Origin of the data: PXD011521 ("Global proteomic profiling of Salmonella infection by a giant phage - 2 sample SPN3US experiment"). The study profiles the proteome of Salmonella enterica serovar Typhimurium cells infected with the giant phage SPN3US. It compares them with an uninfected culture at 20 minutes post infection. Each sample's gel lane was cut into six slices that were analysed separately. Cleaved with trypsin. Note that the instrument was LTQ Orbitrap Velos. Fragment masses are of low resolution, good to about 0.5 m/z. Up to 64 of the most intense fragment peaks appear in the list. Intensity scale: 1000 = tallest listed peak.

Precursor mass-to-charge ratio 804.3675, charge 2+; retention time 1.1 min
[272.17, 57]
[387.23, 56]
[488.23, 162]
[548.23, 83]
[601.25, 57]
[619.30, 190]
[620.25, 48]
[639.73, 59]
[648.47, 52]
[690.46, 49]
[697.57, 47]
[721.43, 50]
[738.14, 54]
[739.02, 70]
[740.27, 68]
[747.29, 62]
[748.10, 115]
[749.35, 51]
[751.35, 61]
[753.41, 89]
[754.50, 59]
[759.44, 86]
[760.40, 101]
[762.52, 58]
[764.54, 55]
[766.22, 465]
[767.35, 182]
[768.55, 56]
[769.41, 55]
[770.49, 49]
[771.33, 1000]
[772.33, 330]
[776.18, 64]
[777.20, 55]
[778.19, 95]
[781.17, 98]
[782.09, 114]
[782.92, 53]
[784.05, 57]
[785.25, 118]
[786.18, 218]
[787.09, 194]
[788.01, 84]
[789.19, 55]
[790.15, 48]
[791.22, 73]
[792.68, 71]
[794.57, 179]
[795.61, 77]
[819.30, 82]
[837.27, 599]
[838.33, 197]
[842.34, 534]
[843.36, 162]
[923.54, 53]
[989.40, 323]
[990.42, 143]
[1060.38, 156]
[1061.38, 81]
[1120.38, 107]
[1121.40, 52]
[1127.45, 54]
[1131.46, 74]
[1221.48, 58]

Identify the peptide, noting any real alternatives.
1. DDVFAAFAPGETPDR (high)

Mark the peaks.
272.17  y2-H2O
387.23  y3
488.23  y4
548.23  b5
601.25  b6-H2O
619.30  b6
620.25  b6 isotope
639.73  y12²⁺
766.22  b7
767.35  b7 isotope
771.33  y7
772.33  y7 isotope
819.30  b8-H2O
837.27  b8
838.33  b8 isotope
842.34  y8
843.36  y8 isotope
989.40  y9
990.42  y9 isotope
1060.38  y10
1061.38  y10 isotope
1120.38  b11
1121.40  b11 isotope
1131.46  y11
1221.48  b12